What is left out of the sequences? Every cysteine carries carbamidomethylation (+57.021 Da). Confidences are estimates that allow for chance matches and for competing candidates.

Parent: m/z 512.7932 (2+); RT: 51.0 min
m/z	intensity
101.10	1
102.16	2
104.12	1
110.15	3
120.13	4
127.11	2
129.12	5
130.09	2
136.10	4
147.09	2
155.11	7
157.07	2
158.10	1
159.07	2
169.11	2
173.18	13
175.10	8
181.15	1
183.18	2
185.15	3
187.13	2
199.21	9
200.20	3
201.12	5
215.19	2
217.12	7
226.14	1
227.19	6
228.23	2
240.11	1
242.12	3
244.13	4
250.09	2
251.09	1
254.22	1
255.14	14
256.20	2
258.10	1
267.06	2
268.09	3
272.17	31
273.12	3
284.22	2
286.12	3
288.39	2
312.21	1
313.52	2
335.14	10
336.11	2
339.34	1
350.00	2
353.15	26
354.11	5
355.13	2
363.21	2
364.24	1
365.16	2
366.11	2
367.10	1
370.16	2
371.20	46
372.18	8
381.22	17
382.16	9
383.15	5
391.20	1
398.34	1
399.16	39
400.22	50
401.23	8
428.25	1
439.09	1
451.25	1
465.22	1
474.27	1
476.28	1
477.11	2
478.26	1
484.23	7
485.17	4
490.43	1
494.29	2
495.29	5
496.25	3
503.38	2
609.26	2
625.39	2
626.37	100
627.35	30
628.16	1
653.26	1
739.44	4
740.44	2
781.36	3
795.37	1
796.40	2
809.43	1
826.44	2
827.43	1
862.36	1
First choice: (pyro)-QSSIIIQPR
Confidence in the match: high
PTMs: cyclisation to pyroglutamate on the N-terminus
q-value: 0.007
Species: Homo sapiens
Identified fragments: y(1) = 175.10, y(2) = 272.17, y(3) = 400.22, y(5) = 626.37, y(6) = 739.44, y(7) = 826.44, b(2) = 199.21, b(3) = 286.12, b(4) = 399.16, b(6) = 625.39, y(2)-NH3 = 255.14, b(3)-H2O = 268.09, b(4)-H2O = 381.22, b(5)-H2O = 494.29, a(4) = 371.20, a(5) = 484.23, y(3) 13C = 401.23, y(5) 13C = 627.35, y(6) 13C = 740.44

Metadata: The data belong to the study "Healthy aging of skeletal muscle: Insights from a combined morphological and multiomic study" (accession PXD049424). The specimen is from Homo sapiens. Experimental condition: material: skeletal muscle biopsy; clinical group: healthy (no neuromuscular disorder); extract: whole tissue protein lysate, tryptic digest. Enzyme: trypsin. Note that the data were acquired on Orbitrap Fusion Lumos with HCD fragmentation. The fragment scans are low resolution (about ±0.5 m/z).